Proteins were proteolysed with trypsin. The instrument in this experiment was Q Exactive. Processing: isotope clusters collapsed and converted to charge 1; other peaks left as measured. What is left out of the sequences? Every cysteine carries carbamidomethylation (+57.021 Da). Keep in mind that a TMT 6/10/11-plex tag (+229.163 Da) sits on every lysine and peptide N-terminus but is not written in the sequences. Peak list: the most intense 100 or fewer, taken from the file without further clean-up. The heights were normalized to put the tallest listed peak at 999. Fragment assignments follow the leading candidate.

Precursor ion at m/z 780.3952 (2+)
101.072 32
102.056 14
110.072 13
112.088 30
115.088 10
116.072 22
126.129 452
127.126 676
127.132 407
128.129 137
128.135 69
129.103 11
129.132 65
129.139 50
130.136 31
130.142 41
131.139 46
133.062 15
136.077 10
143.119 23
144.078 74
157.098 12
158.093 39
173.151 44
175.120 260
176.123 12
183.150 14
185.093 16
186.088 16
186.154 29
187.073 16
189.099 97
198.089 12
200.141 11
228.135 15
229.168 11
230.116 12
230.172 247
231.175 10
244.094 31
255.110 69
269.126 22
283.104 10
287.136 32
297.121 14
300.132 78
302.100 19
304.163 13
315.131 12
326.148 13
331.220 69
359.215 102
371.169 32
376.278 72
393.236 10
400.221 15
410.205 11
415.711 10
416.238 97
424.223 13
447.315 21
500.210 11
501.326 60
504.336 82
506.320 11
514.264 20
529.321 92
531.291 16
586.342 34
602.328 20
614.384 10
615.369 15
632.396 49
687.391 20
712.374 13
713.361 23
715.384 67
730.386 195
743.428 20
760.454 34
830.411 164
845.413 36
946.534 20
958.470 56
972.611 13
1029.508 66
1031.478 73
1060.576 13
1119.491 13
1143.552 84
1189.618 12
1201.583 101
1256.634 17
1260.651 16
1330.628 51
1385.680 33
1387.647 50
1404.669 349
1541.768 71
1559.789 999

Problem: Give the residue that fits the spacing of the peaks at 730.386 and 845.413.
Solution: The gap is 115.027, which matches aspartate (D), residue mass 115.027.

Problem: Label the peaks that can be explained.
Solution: 101.072 immonium Q | 102.056 immonium E | 112.088 immonium R-NH3 | 126.129 reporter | 127.126 reporter | 127.132 reporter | 128.129 reporter | 128.135 reporter | 129.132 reporter | 129.139 reporter | 130.136 reporter | 130.142 reporter | 131.139 reporter | 158.093 y1-NH3 | 175.120 y1 | 176.123 y1 isotope | 228.135 internal GIG | 230.172 cleaved tag | 231.175 cleaved tag isotope | 287.136 y2-NH3 | 302.100 internal GED | 304.163 y2 | 315.131 internal DQA | 331.220 a1 | 359.215 b1 | 400.221 y3-NH3 | 416.238 b2 | 501.326 a3 | 514.264 y4-NH3 | 529.321 b3 | 531.291 y4 | 586.342 b4 | 602.328 y5 | 687.391 a5 | 712.374 y6-H2O | 713.361 y6-NH3 | 715.384 b5 | 730.386 y6 | 830.411 b6 | 845.413 y7 | 958.470 b7 | 1029.508 b8 | 1031.478 y9 | 1143.552 b9 | 1201.583 y11 | 1256.634 b10 | 1385.680 b11 | 1559.789 parent

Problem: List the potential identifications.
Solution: EGIGEDQANLER
Match confidence: 99%